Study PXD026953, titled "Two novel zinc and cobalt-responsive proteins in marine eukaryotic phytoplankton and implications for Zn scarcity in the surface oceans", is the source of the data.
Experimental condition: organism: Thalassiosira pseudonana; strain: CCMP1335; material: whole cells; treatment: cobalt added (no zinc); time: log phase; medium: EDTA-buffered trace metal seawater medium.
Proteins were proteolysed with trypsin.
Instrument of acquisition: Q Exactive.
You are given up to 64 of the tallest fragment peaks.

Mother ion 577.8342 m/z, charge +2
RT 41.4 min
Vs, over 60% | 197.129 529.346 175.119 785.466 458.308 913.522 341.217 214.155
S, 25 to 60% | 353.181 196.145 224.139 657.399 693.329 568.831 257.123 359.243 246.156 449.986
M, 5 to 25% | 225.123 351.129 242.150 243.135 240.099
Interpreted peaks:
* 175.119 = y1 +R
* 246.156 = y2 +A
* 359.243 = y3 +L
* 458.308 = y4 +V
* 529.346 = y5 +A
* 657.399 = y6 +Q
* 785.466 = y7 +Q
* 913.522 = y8 +Q
* 242.150 = b2 +QL
* 224.139 = b2-H2O
* 225.123 = b2-NH3
* 353.181 = b3-NH3
* 214.155 = a2
* 568.831 = parent-H2O^2+
* 257.123 = internal-QQ
Leading candidate: QLQQQAVLAR (very strong, 99%)
Modified residues: none
Elemental formula: C49H87N17O15
Monoisotopic mass: 1153.6568 Da
Precursor error: -2.5 ppm
Matched intensity: 71%
Bonds covered: 8 of 9
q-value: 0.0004
Precursor neutral mass: 1153.654 Da
Order taken from the database: Q1-L2